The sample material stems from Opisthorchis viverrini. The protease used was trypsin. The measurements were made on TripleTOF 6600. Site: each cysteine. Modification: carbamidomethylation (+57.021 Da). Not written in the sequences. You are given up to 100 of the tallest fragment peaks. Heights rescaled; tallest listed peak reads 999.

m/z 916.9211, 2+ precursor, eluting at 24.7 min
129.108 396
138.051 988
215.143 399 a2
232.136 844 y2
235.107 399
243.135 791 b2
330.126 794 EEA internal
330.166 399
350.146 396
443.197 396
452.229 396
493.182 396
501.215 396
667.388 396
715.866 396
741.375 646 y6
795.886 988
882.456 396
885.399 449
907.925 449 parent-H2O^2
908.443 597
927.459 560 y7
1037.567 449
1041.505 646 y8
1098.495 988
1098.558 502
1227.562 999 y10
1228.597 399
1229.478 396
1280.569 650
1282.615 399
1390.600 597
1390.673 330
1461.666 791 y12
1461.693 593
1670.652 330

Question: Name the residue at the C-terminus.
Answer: R, arginine.

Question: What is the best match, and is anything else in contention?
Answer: LEEAYEGNWHCIVGR (almost certain)

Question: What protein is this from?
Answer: Dynein light chain type 1 (X801_02219, A0A1S8X5Z0), residues 46 to 60.

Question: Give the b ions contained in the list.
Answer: b2.